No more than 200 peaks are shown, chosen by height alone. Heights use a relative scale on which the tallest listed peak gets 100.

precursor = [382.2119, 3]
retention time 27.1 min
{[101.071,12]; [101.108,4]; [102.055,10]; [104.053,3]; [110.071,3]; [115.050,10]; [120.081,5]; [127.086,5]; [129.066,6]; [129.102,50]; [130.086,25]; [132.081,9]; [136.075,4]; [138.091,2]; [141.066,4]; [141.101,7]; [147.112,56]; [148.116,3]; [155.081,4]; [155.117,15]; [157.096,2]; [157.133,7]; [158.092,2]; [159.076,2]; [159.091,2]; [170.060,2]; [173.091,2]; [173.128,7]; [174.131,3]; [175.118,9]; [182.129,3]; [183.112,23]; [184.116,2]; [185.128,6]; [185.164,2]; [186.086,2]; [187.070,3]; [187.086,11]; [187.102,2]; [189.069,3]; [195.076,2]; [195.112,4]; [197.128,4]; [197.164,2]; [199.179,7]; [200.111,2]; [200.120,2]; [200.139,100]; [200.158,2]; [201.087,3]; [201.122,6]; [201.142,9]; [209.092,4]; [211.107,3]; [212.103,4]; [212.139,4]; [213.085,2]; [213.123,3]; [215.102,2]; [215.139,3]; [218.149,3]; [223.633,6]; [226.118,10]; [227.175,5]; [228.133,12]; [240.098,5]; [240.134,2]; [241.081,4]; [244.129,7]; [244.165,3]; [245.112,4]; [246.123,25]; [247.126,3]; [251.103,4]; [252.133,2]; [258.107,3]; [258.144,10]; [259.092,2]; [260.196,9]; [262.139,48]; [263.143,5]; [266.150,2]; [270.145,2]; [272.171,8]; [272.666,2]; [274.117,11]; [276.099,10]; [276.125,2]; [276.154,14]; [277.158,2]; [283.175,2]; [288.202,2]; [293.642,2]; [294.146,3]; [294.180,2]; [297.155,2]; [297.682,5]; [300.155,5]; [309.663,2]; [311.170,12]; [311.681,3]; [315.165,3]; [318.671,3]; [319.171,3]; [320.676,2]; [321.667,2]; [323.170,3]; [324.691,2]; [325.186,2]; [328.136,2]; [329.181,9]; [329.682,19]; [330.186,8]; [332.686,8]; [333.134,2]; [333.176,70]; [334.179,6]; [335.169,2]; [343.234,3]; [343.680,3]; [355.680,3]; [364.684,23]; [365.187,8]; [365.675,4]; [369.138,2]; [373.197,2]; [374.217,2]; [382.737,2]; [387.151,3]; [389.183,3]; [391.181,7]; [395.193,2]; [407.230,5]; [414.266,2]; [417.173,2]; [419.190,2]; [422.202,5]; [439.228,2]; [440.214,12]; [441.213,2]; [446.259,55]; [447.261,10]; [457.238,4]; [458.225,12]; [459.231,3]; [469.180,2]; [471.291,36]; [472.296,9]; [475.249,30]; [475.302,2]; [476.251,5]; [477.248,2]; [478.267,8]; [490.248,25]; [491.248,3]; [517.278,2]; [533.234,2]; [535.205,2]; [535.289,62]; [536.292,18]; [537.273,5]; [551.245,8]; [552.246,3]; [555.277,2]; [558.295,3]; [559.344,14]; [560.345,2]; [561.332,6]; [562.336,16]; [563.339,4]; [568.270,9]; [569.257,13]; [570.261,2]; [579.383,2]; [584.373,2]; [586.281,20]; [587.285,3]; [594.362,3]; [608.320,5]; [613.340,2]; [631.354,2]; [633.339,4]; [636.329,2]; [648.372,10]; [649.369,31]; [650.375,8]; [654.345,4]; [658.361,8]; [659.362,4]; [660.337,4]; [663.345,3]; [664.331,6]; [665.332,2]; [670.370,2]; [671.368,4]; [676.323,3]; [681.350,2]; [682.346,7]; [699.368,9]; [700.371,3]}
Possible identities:
1) KAEEQLLADK | 0.99
PTMs: none; Theoretical neutral mass: 1143.6136 Da; Precursor mass error: +0.3 ppm; Share of listed intensity explained: 45%; Precursor neutral mass: 1143.614 Da; Order not fixed by the main ion series: K1-A2
Peak annotations:
  200.139 b2
  333.176 y3
  147.112 y1
  446.259 y4
  129.102 y1-H2O
  262.139 y2
  130.086 y1-NH3
  183.112 b2-NH3
  586.281 b5
  559.344 y5
  569.257 b5-NH3
  458.225 b4
  311.170 b3-H2O
  440.214 b4-H2O
  101.071 imm Q
  102.055 imm E
  447.261 y4 isotope
  568.270 b5-H2O
  329.181 b3
  699.368 b6
  157.133 internal-LA-CO
  199.179 internal-LL-CO
  244.129 y2-H2O
  185.128 internal-LA
  334.179 y3 isotope
  223.633 y4 2+
  227.175 internal-LL
  300.155 internal-LAD
  263.143 y2 isotope
  240.098 internal-EQ-H2O
  241.081 internal-EE-H2O
  101.108 a1
  245.112 y2-NH3
  671.368 a6
  587.285 b5 isotope
  201.087 internal-AE
  182.129 b2-H2O
  387.151 internal-EEQ
  315.165 y3-H2O
  187.070 internal-AD
  258.107 internal-EQ
  700.371 b6 isotope
  148.116 y1 isotope
  459.231 b4 isotope
  670.370 y6-NH3
  570.261 b5-NH3 isotope
  259.092 internal-EE
  159.076 internal-AD-CO
  173.091 internal-AE-CO
  681.350 b6-H2O
  441.213 b4-H2O isotope
  293.642 b5 2+
  369.138 internal-EEQ-H2O
  560.345 y5 isotope
  184.116 b2-NH3 isotope
Another precursor seems to contribute: NLGAM[+15.9949]LK (2+, m/z 381.71): b2 228.133, y2 260.196, y3 407.230, y4 478.267, y5 535.289, y6 648.372

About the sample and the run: The sample was sourced from Marchantia polymorpha. Proteins were subjected to digestion with trypsin. Spectra were acquired by HCD fragmentation; the instrument was Q Exactive Plus.